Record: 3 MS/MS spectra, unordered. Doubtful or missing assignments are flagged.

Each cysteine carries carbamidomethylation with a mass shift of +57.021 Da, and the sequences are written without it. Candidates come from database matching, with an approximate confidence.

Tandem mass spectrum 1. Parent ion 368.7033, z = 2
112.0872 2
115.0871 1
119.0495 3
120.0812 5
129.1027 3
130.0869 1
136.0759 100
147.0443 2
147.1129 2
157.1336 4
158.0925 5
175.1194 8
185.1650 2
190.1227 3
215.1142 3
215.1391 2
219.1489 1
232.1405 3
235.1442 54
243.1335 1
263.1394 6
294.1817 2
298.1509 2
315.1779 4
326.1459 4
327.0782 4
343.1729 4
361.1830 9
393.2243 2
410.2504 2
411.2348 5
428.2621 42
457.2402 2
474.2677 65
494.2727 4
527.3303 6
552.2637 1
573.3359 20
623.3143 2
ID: no reliable match

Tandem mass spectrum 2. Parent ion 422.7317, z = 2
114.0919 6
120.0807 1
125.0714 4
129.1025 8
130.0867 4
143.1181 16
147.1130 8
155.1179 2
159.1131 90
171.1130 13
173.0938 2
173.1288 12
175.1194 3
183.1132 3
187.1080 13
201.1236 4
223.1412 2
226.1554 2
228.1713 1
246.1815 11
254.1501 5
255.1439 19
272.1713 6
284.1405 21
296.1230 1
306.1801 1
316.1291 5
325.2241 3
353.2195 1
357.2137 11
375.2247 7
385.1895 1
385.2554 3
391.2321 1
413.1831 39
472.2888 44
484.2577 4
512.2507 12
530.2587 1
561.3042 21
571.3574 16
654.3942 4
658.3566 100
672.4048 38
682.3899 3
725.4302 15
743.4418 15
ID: SVPWEVK (0.90)
Modified residues: none
Chemical formula: C40H61N9O11
Mass error: -0.2 ppm
Intensity explained: 58%
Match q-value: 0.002
What each peak is: 658.3566 [y5], 159.1131 [a2], 413.1831 [internal PWE], 561.3042 [y4], 284.1405 [internal PW], 187.1080 [b2], 512.2507 [internal VPWE], 246.1815 [y2], 357.2137 [y3-H2O], 129.1025 [y1-H2O], 147.1130 [y1], 375.2247 [y3], 316.1291 [internal WE], 130.0867 [y1-NH3], 228.1713 [y2-H2O]

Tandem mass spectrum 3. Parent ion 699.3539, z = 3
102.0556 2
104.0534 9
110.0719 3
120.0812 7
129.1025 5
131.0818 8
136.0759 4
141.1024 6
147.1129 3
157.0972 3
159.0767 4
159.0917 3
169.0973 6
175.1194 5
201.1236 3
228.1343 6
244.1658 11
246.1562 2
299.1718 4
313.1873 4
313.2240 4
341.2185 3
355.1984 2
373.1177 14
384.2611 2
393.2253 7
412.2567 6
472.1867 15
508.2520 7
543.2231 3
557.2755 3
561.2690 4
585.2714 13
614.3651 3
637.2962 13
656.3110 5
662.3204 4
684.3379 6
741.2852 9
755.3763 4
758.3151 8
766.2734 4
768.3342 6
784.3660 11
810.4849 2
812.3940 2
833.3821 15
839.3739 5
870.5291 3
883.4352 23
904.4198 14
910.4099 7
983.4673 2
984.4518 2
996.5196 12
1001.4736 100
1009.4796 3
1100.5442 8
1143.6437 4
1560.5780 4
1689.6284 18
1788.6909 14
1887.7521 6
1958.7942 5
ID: VGAIAPCDVIVPAGNTGMEPK (0.99)
Modified residues: only the fixed ones
Chemical formula: C90H150N24O29S2
Mass error: -2.1 ppm
Intensity explained: 65%
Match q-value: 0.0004
Protein: 60S acidic ribosomal protein P0 (Tb11.46.0001, Q386V3)
Residues: 120-140
Protein's organism: Trypanosoma brucei
What each peak is: 1001.4736 [y10], 883.4352 [b9], 833.3821 [y8], 472.1867 [internal PCDV], 904.4198 [y9], 373.1177 [internal PCD], 585.2714 [internal PCDVI], 996.5196 [b10], 244.1658 [y2], 784.3660 [b8], 104.0534 [imm M], 131.0818 [internal TG-CO], 1100.5442 [y11], 684.3379 [internal PCDVIV], 228.1343 [b3], 141.1024 [internal AP-CO], 169.0973 [internal AP], 412.2567 [b5], 129.1025 [a2], 313.1873 [internal GAIA], 159.0767 [internal TG], 662.3204 [y6], 313.2240 [a4], 561.2690 [y5], 157.0972 [b2], 341.2185 [b4], 147.1129 [y1], 102.0556 [imm E], 983.4673 [y10-H2O], 355.1984 [y3-H2O], 984.4518 [y10-NH3], 384.2611 [a5]

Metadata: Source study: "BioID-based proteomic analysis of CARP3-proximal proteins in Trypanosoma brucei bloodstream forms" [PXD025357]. Taxonomy: Trypanosoma brucei. Proteins were proteolysed with trypsin. The spectra were recorded on Q Exactive. Fragment m/z values are singly charged equivalents where a charge could be assigned, and as recorded otherwise.